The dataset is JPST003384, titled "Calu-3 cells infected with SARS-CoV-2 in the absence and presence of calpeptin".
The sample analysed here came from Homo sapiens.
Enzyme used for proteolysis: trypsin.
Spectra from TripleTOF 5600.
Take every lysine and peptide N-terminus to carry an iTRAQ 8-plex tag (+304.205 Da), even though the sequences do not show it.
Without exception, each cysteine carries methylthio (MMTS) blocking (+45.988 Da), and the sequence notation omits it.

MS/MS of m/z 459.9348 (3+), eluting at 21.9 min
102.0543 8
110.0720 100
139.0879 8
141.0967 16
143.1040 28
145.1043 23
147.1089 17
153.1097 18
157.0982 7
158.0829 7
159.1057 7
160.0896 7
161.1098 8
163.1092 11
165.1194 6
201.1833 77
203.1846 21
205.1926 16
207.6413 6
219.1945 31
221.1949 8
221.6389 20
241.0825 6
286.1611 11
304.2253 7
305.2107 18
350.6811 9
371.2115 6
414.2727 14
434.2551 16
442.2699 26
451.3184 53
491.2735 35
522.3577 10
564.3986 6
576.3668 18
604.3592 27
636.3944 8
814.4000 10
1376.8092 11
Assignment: HEGIADK (prob. 45%); HEGLADK (prob. 45%)
Leucine and isoleucine cannot be told apart here.
Ions assigned for the leading candidate:
mz,ion
110.0720,Imm-H
451.3184,y1
442.2699,b1
221.6389,b1^2
305.2107,intact tag
414.2727,a1
286.1611,b2^2
102.0543,Imm-E
371.2115,b4^2